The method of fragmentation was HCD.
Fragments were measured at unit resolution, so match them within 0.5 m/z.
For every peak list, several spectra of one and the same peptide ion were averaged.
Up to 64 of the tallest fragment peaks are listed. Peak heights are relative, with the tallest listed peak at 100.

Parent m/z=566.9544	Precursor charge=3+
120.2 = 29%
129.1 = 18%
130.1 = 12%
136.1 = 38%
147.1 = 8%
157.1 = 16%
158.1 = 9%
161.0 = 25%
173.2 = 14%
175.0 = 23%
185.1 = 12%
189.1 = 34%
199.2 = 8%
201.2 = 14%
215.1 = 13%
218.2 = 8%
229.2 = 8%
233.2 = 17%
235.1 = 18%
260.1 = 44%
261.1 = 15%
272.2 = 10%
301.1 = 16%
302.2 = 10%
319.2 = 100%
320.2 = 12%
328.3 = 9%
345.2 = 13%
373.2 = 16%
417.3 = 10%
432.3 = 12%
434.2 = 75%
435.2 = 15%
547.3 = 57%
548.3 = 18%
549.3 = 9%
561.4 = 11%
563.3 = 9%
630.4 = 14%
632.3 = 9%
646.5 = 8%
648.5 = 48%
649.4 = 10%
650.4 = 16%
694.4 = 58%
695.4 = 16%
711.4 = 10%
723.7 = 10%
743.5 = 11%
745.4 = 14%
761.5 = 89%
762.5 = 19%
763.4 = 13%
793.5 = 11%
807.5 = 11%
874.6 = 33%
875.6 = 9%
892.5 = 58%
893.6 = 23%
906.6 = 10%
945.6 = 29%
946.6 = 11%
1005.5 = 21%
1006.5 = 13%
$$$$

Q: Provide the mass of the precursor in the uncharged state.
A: Evaluating 3 × (m/z − 1.00728) gives 1697.841 Da.

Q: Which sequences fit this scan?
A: VYYHSLEIFIDGSR, very strong

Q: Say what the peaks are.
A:
  120.2 immonium F
  136.1 immonium Y
  157.1 y1-H2O
  175.0 y1
  235.1 a2
  319.2 y3
  434.2 y4
  435.2 y4 iso1
  547.3 y5
  548.3 y5 iso1
  563.3 b4
  632.3 b5-H2O
  650.4 b5
  694.4 y6
  695.4 y6 iso1
  745.4 b6-H2O
  807.5 y7
  892.5 b7
  893.6 b7 iso1
  1005.5 b8
  1006.5 b8 iso1

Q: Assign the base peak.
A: m/z 319.2 corresponds to y3, i.e. the last 3 residues (GSR), charge 1+.

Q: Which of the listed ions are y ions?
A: y1, y3, y4, y5, y6 and y7.

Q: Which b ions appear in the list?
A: b4, b5, b7 and b8.